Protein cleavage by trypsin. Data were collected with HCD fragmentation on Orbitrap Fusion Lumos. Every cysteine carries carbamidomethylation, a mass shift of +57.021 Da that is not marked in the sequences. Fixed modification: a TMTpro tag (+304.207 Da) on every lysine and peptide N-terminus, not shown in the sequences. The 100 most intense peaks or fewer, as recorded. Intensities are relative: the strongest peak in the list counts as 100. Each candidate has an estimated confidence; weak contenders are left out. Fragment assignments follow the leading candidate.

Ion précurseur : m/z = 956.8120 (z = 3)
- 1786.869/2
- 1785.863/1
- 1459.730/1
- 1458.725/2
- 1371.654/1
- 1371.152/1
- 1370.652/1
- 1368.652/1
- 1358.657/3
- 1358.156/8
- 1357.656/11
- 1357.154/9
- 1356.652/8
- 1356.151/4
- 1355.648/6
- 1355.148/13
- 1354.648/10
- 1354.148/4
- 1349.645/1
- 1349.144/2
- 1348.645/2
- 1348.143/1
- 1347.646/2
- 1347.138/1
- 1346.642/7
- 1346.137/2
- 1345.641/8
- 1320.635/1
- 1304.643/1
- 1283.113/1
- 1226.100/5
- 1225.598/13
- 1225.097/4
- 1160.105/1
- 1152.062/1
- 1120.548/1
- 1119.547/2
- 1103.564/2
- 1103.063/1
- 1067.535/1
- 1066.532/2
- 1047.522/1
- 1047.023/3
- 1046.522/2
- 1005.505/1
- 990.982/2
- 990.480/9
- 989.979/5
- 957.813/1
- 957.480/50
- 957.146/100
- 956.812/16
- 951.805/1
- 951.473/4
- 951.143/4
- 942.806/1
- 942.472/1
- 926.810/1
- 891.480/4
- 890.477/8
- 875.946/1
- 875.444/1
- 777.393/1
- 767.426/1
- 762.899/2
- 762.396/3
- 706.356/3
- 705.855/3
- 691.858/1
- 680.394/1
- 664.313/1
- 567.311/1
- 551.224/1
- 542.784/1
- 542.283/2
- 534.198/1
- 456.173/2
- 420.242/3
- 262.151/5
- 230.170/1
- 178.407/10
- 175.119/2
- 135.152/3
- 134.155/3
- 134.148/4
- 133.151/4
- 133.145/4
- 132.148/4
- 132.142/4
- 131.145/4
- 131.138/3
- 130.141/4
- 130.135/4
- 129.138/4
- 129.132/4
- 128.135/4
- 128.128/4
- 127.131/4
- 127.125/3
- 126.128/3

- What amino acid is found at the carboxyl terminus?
  Arginine, written R.

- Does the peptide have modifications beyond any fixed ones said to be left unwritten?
  No modification to report.

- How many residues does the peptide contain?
  The peptide is 21 residues long.

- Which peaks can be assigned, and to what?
  175.119 = y1 | 262.151 = y2 | 551.224 = y4 | 664.313 = y5 | 777.393 = y6 | 890.477 = y7 | 1005.505 = y8 | 1119.547 = y9 | 1345.641 = y11 | 1458.725 = y12 | 1785.863 = y15 | 1225.097 = y20²⁺ | 420.242 = b1 | 567.311 = b2 | 680.394 = b3 | 767.426 = b4 | 542.283 = b6²⁺ | 705.855 = b9²⁺ | 762.396 = b10²⁺ | 875.444 = b12²⁺ | 989.979 = b14²⁺ | 1046.522 = b15²⁺ | 1103.063 = b16²⁺ | 534.198 = y4-NH3 | 1066.532 = b6-NH3 | 951.143 = parent-NH3³⁺ | 956.812 = parent³⁺ | 456.173 = int. PEND | 126.128 = reporter ion | 127.125 = reporter ion | 127.131 = reporter ion | 128.128 = reporter ion | 128.135 = reporter ion | 129.132 = reporter ion | 129.138 = reporter ion | 130.135 = reporter ion | 130.141 = reporter ion | 131.138 = reporter ion | 131.145 = reporter ion | 132.142 = reporter ion | 132.148 = reporter ion | 133.145 = reporter ion | 133.151 = reporter ion | 134.148 = reporter ion | 134.155 = reporter ion | 135.152 = reporter ion | 542.784 = b6²⁺ 13C | 706.356 = b9²⁺ 13C | 762.899 = b10²⁺ 13C | 875.946 = b12²⁺ 13C | 891.480 = y7 13C | 951.473 = parent-NH3³⁺ 13C | 951.805 = parent-NH3³⁺ 13C2 | 990.480 = b14²⁺ 13C | 990.982 = b14²⁺ 13C2 | 1047.023 = b15²⁺ 13C | 1047.522 = b15²⁺ 13C2 | 1067.535 = b6-NH3 13C | 1103.564 = b16²⁺ 13C | 1120.548 = y9 13C | 1346.642 = y11 13C | 1347.646 = y11 13C2 | 1348.645 = y11 13C3 | 1459.730 = y12 13C | 1786.869 = y15 13C

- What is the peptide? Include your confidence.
  1) DFLSCRPTEIPENDILLCESR (confidence 99%)